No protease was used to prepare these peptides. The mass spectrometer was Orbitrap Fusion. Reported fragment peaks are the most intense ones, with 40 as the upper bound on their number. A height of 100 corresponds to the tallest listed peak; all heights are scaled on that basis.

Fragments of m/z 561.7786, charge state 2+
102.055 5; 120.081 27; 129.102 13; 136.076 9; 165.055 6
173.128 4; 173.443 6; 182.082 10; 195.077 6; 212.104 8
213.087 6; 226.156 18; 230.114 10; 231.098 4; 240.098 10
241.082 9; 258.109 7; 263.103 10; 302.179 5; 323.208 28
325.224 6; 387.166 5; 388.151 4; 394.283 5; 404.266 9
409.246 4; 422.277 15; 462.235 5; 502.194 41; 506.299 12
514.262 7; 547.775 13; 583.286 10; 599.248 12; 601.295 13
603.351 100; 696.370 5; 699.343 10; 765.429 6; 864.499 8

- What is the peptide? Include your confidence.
  QEFDPPKVY (very high, 99%)

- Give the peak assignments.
  102.055: Imm-E
120.081: Imm-F
136.076: Imm-Y
182.082: y1
213.087: DP internal
226.156: PK internal
230.114: a2
240.098: b2-H2O
241.082: b2-NH3
258.109: b2
263.103: FD internal
302.179: y5²⁺
323.208: PPK internal
325.224: PKV internal
387.166: b3-H2O
388.151: b3-NH3
409.246: y3
422.277: PPKV internal
462.235: b8-H2O²⁺
502.194: b4-H2O
506.299: y4
599.248: b5-H2O
603.351: y5